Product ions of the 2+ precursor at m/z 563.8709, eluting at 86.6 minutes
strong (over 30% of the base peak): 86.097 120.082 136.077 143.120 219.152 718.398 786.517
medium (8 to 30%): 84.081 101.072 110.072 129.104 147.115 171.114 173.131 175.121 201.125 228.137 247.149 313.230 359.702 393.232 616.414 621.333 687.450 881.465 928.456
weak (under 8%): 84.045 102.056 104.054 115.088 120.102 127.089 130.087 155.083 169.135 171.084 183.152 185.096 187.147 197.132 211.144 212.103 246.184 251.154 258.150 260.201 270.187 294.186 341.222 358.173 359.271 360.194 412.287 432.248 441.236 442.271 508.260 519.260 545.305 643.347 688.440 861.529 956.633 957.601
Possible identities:
1. GLGIVAGSLLVK | 99%
PTMs: none | Elemental formula: C52H95N13O14 | Precursor mass error: +13.4 ppm | Explained intensity: 40% | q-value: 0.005 | Source protein: Mannose-P-dolichol utilization defect 1 protein (MPDU1, O75352) | Protein's organism: Homo sapiens | Specificity: one end was not made by the enzyme
Interpreted peaks:
y1	147.115
y2	246.184
y3	359.271
y6	616.414
y7	687.450
y8	786.517
y10	956.633
b2	171.114
b3	228.137
b4	341.222
y1-H2O	129.104
y1-NH3	130.087
a2	143.120
a4	313.230
int GSL	258.150
int GIV	270.187
imm. K-NH3	84.081
imm. L/I	86.097

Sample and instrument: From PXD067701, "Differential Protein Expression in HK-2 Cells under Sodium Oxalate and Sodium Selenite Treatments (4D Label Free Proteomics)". Species of origin: Homo sapiens. Experimental condition: strain: HK-2; material: cells; treatment: sodium oxalate. Protease used: trypsin. The peptide ions were fragmented by HCD; the mass spectrometer was Q Exactive.